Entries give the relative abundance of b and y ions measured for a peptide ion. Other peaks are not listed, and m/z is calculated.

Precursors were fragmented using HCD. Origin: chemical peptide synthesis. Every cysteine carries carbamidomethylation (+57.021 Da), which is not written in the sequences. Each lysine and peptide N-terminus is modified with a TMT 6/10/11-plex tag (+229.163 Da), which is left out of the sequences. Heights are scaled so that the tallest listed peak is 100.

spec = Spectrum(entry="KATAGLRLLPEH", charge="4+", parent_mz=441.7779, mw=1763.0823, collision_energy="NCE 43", peakList={156.077: (100, "y1"), 285.119: (4, "y2"), 294.218: (6, "b1^2"), 329.736: (5, "b2^2"), 380.260: (11, "b3^2"), 382.172: (8, "y3"), 386.257: (42, "b7^3"), 415.779: (9, "b4^2"), 423.952: (9, "b8^3"), 444.289: (30, "b5^2"), 461.646: (3, "b9^3"), 493.997: (2, "b10^3"), 500.831: (14, "b6^2"), 537.012: (2, "b11^3"), 578.882: (2, "b7^2"), 587.428: (1, "b1")})

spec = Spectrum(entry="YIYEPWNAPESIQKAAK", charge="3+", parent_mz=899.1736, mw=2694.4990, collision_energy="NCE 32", peakList={376.276: (19, "y1"), 393.234: (42, "b1"), 438.308: (5, "y4^2"), 447.313: (13, "y2"), 502.337: (11, "y5^2"), 506.318: (38, "b2"), 518.350: (19, "y3"), 558.879: (5, "y6^2"), 602.395: (22, "y7^2"), 666.916: (1, "y8^2"), 669.381: (29, "b3"), 715.443: (66, "y9^2"), 750.961: (24, "y10^2"), 798.424: (100, "b4"), 807.983: (16, "y11^2"), 875.608: (10, "y4"), 895.476: (6, "b5"), 901.022: (6, "y12^2"), 949.549: (86, "y13^2"), 1003.666: (14, "y5"), 1014.070: (10, "y14^2"), 1081.556: (9, "b6"), 1089.585: (8, "b14^2"), 1095.602: (18, "y15^2"), 1116.750: (4, "y6"), 1125.104: (5, "b15^2"), 1152.144: (10, "y16^2"), 1160.623: (5, "b16^2"), 1195.599: (11, "b7"), 1203.782: (5, "y7"), 1266.636: (18, "b8"), 1332.825: (2, "y8"), 1429.878: (27, "y9"), 1492.731: (2, "b10"), 1500.915: (5, "y10"), 1579.763: (1, "b11"), 1614.958: (3, "y11"), 1898.090: (1, "y13")})

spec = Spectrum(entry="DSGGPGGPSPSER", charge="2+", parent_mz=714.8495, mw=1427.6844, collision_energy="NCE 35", peakList={175.119: (87, "y1"), 304.162: (6, "y2"), 345.197: (100, "b1"), 391.194: (3, "y3"), 432.229: (25, "b2"), 442.217: (2, "y9^2"), 488.246: (26, "y4"), 489.251: (25, "b3"), 546.272: (47, "b4"), 575.278: (3, "y5"), 643.325: (5, "b5"), 672.331: (20, "y6"), 700.346: (57, "b6"), 729.353: (17, "y7"), 757.368: (52, "b7"), 786.374: (5, "y8"), 854.421: (4, "b8"), 883.427: (23, "y9"), 940.448: (14, "y10"), 941.453: (49, "b9"), 997.470: (19, "y11"), 1084.502: (58, "y12"), 1125.537: (5, "b11"), 1254.580: (20, "b12")})

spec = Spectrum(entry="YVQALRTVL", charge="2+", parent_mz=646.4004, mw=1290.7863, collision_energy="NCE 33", peakList={132.102: (3, "y1"), 231.170: (13, "y2"), 332.218: (3, "y3"), 393.234: (71, "b1"), 480.795: (100, "b6^2"), 488.319: (11, "y4"), 492.302: (41, "b2"), 531.319: (51, "b7^2"), 580.853: (99, "b8^2"), 601.403: (9, "y5"), 620.361: (36, "b3"), 672.440: (22, "y6"), 691.398: (57, "b4"), 800.499: (38, "y7"), 804.482: (36, "b5"), 899.567: (56, "y8"), 1061.630: (4, "b7")})

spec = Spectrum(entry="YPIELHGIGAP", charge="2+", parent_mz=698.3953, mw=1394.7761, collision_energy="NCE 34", peakList={116.071: (3, "y1"), 187.108: (1, "y2"), 393.234: (9, "b1"), 491.782: (32, "b6^2"), 520.292: (100, "b7^2"), 551.294: (2, "y6"), 576.834: (19, "b8^2"), 603.370: (2, "b3"), 605.345: (67, "b9^2"), 640.864: (31, "b10^2"), 732.413: (13, "b4"), 845.497: (18, "b5"), 982.556: (3, "b6"), 1039.577: (1, "b7")})

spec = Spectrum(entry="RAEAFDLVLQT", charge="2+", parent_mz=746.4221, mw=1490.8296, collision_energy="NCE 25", peakList={248.124: (18, "y2"), 361.208: (10, "y3"), 460.245: (31, "b6^2"), 516.787: (23, "b7^2"), 566.322: (66, "b8^2"), 573.361: (3, "y5"), 586.351: (2, "b3"), 622.864: (69, "b9^2"), 686.893: (100, "b10^2"), 804.457: (2, "b5"), 919.484: (10, "b6"), 1032.568: (6, "b7"), 1131.636: (21, "b8"), 1244.720: (18, "b9")})

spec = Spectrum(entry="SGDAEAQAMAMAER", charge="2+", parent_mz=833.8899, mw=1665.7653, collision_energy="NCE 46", peakList={175.119: (87, "y1"), 304.162: (9, "y2"), 317.202: (16, "b1"), 374.224: (8, "b2"), 375.199: (10, "y3"), 489.251: (86, "b3"), 506.239: (9, "y4"), 560.288: (37, "b4"), 577.276: (10, "y5"), 689.330: (100, "b5"), 708.317: (6, "y6"), 760.367: (37, "b6"), 779.354: (6, "y7"), 888.426: (30, "b7"), 907.412: (3, "y8"), 959.463: (19, "b8"), 978.450: (11, "y9"), 1090.504: (4, "b9"), 1161.541: (3, "b10"), 1178.529: (12, "y11")})

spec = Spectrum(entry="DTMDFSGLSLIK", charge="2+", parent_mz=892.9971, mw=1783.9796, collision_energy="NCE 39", peakList={345.197: (43, "b1"), 376.276: (63, "y1"), 446.245: (26, "b2"), 489.360: (28, "y2"), 577.285: (15, "b3"), 602.444: (13, "y3"), 689.476: (21, "y4"), 692.312: (100, "b4"), 802.560: (5, "y5"), 839.381: (20, "b5"), 859.581: (10, "y6"), 926.413: (18, "b6"), 946.613: (11, "y7"), 983.434: (32, "b7"), 1093.682: (11, "y8"), 1096.518: (18, "b8"), 1183.550: (21, "b9"), 1208.709: (4, "y9"), 1296.634: (7, "b10"), 1339.749: (2, "y10"), 1409.718: (4, "b11"), 1440.797: (2, "y11")})

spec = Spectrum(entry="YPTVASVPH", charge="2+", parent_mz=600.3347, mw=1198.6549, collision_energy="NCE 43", peakList={156.077: (100, "y1"), 253.130: (35, "y2"), 393.234: (55, "b1"), 490.286: (3, "b2"), 690.402: (31, "b4"), 761.440: (31, "b5"), 848.472: (21, "b6")})